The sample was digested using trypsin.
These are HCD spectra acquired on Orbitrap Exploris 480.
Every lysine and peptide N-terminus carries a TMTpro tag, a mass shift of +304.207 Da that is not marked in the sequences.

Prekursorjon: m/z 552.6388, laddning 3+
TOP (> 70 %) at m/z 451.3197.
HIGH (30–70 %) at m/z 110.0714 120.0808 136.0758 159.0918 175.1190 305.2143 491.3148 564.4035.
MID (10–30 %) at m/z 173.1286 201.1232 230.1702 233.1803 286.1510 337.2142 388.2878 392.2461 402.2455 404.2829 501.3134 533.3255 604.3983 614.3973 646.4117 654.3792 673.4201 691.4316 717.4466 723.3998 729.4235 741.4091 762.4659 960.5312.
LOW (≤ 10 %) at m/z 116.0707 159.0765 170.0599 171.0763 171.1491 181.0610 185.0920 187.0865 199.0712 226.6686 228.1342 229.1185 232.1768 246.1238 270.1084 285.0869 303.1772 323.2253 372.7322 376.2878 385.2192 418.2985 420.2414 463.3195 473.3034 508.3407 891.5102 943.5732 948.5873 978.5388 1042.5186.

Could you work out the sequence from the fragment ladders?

A neutral mass of 1654.895 Da follows from the precursor at m/z 552.6388 with charge 3+.

y ions read from the C-terminal end; the starting point is water plus a proton (19.018):
y1 175.1190: +156.1012 = R
y2 303.1772: +128.0582 = Q
y3 402.2455: +99.0683 = V
y4 501.3134: +99.0679 = V
y5 614.3973: +113.0839 = L/I
y6 729.4235: +115.0262 = D
Taking the last y ion from MH+ leaves 926.48 = an open gap

From a start of one proton (1.007), the b ions read from the N-terminal end:
b1 392.2461: +391.2388 = S with the terminal +304.21
b2 491.3148: +99.0687 = V
b3 654.3792: +163.0644 = Y
b4 741.4091: +87.0299 = S
b6 1042.5186: +301.1095 = a gap that fits D + W (order open)

Across the two ladders, b 741.4091 to the complement of y 729.4235: 186.08 = W

SVYSWDIVVQR matches; calculated mass 1654.900 Da. Telling L from I takes more than these masses.

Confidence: confident
Ion assignments:
  136.0758 imm. Y
  159.0918 imm. W
  175.1190 y1+
  286.1510 y2-NH3+
  303.1772 y2+
  305.2143 intact tag
  385.2192 y3-NH3+
  392.2461 b1+
  402.2455 y3+
  463.3195 a2+
  473.3034 b2-H2O+
  491.3148 b2+
  501.3134 y4+
  614.3973 y5+
  654.3792 b3+
  723.3998 b4-H2O+
  729.4235 y6+
  741.4091 b4+
  1042.5186 b6+